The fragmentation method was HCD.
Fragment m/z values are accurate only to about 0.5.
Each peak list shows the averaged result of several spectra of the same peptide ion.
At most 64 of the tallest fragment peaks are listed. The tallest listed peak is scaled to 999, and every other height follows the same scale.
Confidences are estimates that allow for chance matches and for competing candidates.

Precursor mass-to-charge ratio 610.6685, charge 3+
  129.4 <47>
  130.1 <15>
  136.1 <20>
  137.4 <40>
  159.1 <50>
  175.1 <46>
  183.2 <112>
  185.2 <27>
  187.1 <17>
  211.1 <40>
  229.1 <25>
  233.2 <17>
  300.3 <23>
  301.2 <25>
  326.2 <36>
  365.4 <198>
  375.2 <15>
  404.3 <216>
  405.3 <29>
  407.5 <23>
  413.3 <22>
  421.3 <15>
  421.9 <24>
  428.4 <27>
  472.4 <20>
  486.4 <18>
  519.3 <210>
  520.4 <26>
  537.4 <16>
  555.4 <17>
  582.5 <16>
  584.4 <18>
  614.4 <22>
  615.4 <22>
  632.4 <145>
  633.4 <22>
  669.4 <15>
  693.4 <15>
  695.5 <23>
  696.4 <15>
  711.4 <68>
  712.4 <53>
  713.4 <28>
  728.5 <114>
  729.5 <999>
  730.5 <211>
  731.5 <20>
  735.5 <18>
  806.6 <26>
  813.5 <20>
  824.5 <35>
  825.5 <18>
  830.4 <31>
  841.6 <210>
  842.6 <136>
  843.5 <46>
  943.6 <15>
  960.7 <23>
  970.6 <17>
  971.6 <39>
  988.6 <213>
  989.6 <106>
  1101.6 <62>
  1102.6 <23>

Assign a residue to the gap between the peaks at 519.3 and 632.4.
Delta = 113.1; match: leucine or isoleucine (L/I) (residue mass 113.1).

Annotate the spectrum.
ion	m/z
y1 +R	175.1
y4 +SAA	404.3
y5 +D	519.3
y6 +L	632.4
y7 +P	729.5
y7 2+	365.4
b4	428.4
b6 +WN	728.5
b7 +L	841.6
b8 +F	988.6
b9 +I	1101.6
y3-NH3	300.3
y6-NH3	615.4
a7	813.5
y4 M+1	405.3
y5 M+1	520.4
y6 M+1	633.4
y7 M+1	730.5

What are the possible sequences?
1) KEGLWNLFIPLDSAAR - 99%

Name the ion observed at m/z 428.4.
The peak at m/z 428.4 comes from b4, that is, the first 4 residues (KEGL), charge 1+.